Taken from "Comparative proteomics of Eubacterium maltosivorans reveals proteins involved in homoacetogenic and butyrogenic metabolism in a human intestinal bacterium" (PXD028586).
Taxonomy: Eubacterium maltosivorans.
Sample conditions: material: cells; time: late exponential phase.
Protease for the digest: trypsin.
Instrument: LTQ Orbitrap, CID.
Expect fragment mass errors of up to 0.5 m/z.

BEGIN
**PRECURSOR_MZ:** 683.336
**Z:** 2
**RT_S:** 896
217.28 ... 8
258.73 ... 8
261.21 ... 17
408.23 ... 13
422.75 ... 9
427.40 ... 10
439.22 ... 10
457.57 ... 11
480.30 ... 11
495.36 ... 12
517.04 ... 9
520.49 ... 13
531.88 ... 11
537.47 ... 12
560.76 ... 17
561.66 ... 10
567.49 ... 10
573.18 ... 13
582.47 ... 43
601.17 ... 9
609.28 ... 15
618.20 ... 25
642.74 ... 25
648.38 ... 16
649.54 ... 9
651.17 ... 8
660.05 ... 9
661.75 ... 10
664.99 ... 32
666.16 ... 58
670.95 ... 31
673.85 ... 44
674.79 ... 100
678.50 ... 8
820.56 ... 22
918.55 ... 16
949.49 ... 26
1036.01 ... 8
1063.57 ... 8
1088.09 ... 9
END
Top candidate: MATIETAKESER
Confidence: 0.99
Runners-up: none in contention
Modified residues: none; Elemental formula: C55H96N16O22S; Protein: Toxic anion resistance protein (CPZ25_000255, A0A4P9C3D2); Organism: Eubacterium maltosivorans
Marked peaks:
520.49 → y4
531.88 → y9²⁺ or b10²⁺
582.47 → y10²⁺
618.20 → y11²⁺
648.38 → y5
649.54 → y5 M+1
674.79 → p-H2O²⁺
820.56 → y7
949.49 → y8